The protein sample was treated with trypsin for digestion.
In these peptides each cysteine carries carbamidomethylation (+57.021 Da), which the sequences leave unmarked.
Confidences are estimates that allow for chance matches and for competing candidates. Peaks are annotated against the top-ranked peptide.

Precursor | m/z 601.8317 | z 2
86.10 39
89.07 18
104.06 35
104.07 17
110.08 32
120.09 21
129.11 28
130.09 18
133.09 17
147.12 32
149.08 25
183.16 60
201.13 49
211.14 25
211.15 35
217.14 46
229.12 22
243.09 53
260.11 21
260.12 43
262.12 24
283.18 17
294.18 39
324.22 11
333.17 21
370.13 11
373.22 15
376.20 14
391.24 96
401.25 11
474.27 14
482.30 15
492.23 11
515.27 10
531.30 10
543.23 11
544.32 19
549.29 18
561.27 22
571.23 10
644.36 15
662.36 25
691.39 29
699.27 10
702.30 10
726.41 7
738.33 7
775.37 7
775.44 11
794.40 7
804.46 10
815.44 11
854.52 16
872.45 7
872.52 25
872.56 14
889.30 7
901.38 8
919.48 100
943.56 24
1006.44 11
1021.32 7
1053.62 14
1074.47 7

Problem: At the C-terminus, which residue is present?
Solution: K, that is, lysine.

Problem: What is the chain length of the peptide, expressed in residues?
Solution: Length: 11 residues.

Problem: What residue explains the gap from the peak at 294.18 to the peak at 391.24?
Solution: The observed gap, 97.06, agrees with the residue mass of proline (P), 97.05.

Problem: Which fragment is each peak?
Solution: y2 (294.18); y3 (391.24); y5 (549.29); y6 (662.36); y7 (775.44); y8 (872.52); y9 (943.56); b2 (260.11); y3-H2O (373.22); y4-H2O (474.27); y5-H2O (531.30); y6-H2O (644.36); y8-H2O (854.52); y10-H2O (1053.62); b2-NH3 (243.09); b8-H2O (794.40); internal PII (324.22)

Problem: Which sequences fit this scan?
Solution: MQAPIIGTPFK
Posterior probability: 99%

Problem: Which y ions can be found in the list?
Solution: y2, y3, y5, y6, y7, y8 and y9.